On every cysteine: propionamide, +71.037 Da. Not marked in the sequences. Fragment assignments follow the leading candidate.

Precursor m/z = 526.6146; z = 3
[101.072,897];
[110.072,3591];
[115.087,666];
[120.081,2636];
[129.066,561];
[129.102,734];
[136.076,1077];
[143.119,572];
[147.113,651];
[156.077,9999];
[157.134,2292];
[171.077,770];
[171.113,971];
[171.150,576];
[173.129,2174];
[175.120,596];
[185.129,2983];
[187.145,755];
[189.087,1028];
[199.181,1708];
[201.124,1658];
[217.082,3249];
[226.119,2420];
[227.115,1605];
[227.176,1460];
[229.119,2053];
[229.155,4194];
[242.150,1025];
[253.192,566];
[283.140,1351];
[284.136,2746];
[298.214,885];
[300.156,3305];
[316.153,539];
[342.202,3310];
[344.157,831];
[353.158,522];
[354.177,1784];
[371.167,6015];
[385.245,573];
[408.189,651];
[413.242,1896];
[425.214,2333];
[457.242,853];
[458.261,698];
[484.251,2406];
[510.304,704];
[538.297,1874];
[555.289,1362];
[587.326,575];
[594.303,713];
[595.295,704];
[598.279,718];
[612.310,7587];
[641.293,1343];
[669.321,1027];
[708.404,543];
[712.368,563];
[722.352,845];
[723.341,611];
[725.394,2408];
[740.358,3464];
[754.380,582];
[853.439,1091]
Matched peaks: 156.077 is y1 +H, 227.115 is y2 +A, 284.136 is y3 +G, 371.167 is y4 +S, 484.251 is y5 +I, 555.289 is y6 +A, 612.310 is y7 +G, 725.394 is y8 +L, 217.082 is b2 +TD, 316.153 is b3 +V, 598.279 is b6 +PQG, 669.321 is b7 +A, 740.358 is b8 +A, 853.439 is b9 +I, 353.158 is y4-H2O, 594.303 is y7-H2O, 722.352 is b8-H2O, 189.087 is a2, 712.368 is a8, 129.066 is internal GA, 143.119 is internal LG-CO, 157.134 is internal AI-CO, 171.113 is internal LG, 173.129 is internal IS-CO, 185.129 is internal AI, 199.181 is internal IL-CO, 201.124 is internal IS, 226.119 is internal PQ, 227.176 is internal IL, 242.150 is internal LGA, 283.140 is internal PQG, 298.214 is internal AIL, 354.177 is internal PQGA, 425.214 is internal PQGAA, 538.297 is internal PQGAAI, 101.072 is imm(Q), 110.072 is imm(H)
Peptide candidates: {"TDVPQGAAILGAISGAH": 0.99}
Error: +0.7 ppm
Matched intensity: 71%
Backbone bonds with an ion: 13 of 16
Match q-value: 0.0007
Precursor neutral mass: 1576.822 Da
Residues whose order the peaks leave open: T1-D2, P4-G6

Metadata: Protease for the digest: trypsin. Data acquired on Q Exactive.